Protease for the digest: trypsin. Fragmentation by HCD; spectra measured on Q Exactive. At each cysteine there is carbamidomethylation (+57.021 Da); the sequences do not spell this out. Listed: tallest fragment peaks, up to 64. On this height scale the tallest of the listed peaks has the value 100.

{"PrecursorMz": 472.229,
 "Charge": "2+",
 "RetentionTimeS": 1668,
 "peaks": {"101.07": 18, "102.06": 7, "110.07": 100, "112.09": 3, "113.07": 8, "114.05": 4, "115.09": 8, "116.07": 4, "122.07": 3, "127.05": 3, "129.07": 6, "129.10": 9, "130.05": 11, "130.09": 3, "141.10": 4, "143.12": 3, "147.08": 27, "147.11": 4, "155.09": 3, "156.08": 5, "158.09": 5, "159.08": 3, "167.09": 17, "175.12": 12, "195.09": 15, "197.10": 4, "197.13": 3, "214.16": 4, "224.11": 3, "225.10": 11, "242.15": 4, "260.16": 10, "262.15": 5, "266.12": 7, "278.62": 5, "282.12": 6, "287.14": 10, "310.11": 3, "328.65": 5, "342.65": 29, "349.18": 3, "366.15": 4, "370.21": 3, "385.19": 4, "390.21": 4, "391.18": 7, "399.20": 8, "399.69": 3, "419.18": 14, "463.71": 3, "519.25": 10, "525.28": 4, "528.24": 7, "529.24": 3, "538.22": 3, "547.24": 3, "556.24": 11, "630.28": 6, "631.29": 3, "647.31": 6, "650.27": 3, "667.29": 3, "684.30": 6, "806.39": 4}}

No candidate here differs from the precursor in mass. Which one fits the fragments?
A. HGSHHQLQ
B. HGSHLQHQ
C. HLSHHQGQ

Answer A: HGSHHQLQ. The b and y ion matches total 12 for A, 7 for B and 3 for C.

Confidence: 99%
Fragment ions: y1 147.08, y2 260.16, y4 525.28, y7 806.39, b2 195.09, b3 282.12, b4 419.18, b5 556.24, b5^2+ 278.62, b6 684.30, b6^2+ 342.65, b7^2+ 399.20, y1-18 129.07, y1-17 130.05, y2-18 242.15, y3-18 370.21, b5-18 538.22, a2 167.09, a4 391.18, a5 528.24, precursor-17^2+ 463.71, internal-SH-28 197.10, internal-SH 225.10, internal-HQ 266.12, Imm-Q 101.07, Imm-H 110.07